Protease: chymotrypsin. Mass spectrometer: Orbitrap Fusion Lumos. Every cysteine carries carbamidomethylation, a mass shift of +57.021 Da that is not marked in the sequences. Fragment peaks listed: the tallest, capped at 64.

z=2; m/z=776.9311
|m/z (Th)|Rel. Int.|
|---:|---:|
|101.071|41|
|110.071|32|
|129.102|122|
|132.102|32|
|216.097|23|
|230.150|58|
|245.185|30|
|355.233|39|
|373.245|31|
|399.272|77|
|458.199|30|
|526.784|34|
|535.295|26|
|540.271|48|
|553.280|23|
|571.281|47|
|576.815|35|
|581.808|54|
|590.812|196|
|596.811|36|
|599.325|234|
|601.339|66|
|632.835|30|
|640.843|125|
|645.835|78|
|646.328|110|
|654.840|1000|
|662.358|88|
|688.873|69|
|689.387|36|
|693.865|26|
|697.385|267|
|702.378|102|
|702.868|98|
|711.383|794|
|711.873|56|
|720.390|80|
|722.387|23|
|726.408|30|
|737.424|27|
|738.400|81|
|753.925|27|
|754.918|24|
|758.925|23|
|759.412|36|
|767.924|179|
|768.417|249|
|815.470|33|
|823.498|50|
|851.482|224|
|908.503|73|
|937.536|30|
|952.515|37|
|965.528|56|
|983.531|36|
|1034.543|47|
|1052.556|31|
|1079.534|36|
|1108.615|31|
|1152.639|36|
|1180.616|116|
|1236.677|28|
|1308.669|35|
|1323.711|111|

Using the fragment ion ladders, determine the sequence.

A neutral mass of 1551.848 Da follows from the precursor at m/z 776.9311 with charge 2+.

y series, C-terminal residue first, counted from water plus a proton (19.018):
y1 132.102: +113.084 = L/I
y2 245.185: +113.083 = L/I
y3 373.245: +128.060 = Q
y? 702.378: +329.133 = an unassigned stretch
y? 815.470: +113.092 = L/I
y? 952.515: +137.045 = H
y? 1108.615: +156.100 = R
y? 1236.677: +128.062 = Q
y? 1323.711: +87.034 = S
From the final y ion to the full peptide (MH+): 229.14 = possibly K + T

We read the b series from the N-terminus, starting from a proton (1.007):
b2 230.150: +229.143 = possibly K + T
b? 601.339: +371.189 = an unassigned stretch
b? 738.400: +137.061 = H
b? 851.482: +113.082 = L/I
b? 908.503: +57.021 = G
b? 965.528: +57.025 = G
b? 1052.556: +87.028 = S
b? 1180.616: +128.060 = Q
b? 1308.669: +128.053 = Q
Mass difference, last b ion to MH+ minus H2O: 226.18 = tentatively L/I + L/I

That gives [229.143]SQRHLGGSQQLL; these steps do not settle the rest. L stands for leucine or isoleucine, which have the same mass.

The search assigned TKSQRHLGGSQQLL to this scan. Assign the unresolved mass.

The gap of 229.143 is TK, calculated 229.143.
Whole peptide: calculated 1551.848 Da, measured 1551.848.

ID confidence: very high, 99%
Marked peaks: b12^2 (654.840), b13^2 (711.383), prec-NH3^2 (768.417), b7 (851.482), b11^2 (590.812), prec-H2O^2 (767.924), b11 (1180.616), y12 (1323.711), b12-NH3^2 (646.328), y7 (702.378), b13-NH3^2 (702.868), y12^2 (662.358), b6 (738.400), b6-H2O (720.390), b12-H2O^2 (645.835), b8 (908.503), b5 (601.339), b2 (230.150), b9 (965.528), b11-H2O^2 (581.808), b10-H2O (1034.543), immonium Q (101.071), y3-H2O (355.233), y9 (952.515), b12 (1308.669), b10^2 (526.784), y8 (815.470), immonium H (110.071), y1 (132.102), y10 (1108.615), y3 (373.245), b10 (1052.556), y13^2 (726.408), a9 (937.536), y2 (245.185), y11 (1236.677), int(SQ) (216.097)